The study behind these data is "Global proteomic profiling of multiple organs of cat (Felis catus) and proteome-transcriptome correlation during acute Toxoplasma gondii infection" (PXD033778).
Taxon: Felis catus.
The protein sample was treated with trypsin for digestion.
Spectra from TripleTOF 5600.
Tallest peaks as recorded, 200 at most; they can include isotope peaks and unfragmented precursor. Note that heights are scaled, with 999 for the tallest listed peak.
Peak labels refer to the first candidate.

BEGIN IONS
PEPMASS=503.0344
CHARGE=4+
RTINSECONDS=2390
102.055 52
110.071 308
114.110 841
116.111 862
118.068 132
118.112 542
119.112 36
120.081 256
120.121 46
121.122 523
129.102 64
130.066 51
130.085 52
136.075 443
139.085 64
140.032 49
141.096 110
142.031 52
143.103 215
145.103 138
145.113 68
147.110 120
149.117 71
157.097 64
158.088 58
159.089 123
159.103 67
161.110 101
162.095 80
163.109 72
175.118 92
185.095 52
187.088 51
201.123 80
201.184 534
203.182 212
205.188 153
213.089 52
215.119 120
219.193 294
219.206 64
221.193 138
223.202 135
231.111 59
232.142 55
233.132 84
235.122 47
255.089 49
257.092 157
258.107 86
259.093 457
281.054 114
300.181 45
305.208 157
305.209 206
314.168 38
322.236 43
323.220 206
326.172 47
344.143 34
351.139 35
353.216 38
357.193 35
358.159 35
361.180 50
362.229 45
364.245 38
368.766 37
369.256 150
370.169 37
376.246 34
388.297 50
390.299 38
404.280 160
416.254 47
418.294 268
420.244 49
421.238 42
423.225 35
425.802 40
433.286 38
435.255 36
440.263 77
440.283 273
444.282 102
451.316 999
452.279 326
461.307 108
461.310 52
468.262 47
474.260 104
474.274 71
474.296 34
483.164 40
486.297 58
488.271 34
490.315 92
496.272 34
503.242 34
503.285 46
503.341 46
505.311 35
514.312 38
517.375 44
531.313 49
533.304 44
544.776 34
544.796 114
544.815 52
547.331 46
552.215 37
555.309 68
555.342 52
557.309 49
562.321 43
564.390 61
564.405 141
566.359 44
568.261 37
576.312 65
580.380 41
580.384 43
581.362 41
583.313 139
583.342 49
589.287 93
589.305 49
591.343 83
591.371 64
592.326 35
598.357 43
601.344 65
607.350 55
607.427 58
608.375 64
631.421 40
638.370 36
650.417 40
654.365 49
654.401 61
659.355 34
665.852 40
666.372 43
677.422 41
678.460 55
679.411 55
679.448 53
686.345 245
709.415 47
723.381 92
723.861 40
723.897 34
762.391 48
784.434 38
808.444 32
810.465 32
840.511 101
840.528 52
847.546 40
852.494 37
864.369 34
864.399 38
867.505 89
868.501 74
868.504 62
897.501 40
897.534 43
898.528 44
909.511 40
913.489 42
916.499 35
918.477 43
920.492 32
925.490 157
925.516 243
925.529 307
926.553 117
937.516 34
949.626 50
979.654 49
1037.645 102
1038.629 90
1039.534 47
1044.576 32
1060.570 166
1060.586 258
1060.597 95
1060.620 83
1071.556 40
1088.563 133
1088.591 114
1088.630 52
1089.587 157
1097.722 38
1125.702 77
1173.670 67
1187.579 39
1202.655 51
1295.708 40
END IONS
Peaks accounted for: 451.316 -> y1, 564.405 -> y2, 461.310 -> b1, 608.375 -> b2, 353.216 -> b3++, 925.516 -> b5, 1088.591 -> b6, 544.796 -> b6++, 601.344 -> b7++, 665.852 -> b8++, 723.381 -> b9++, 452.279 -> y5-H2O++, 562.321 -> y7-H2O++, 1071.556 -> b6-NH3, 592.326 -> b7-H2O++, 580.384 -> a2, 1060.586 -> a6, 358.159 -> internal IED, 102.055 -> immonium E, 136.075 -> immonium Y, 114.110 -> reporter ion, 116.111 -> reporter ion, 118.112 -> reporter ion, 119.112 -> reporter ion, 120.121 -> reporter ion, 121.122 -> reporter ion
Possible identities:
1) (+304.21)-RFPYGYIEDLK(+304.21) 0.99
Elemental formula: C81[13C]14H145N21[15N]2O24; Precursor error: -7.9 ppm; Matched intensity: 30%; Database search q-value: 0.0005; Measured neutral mass: 2008.108 Da; Residues the ladder does not order: Y4-G5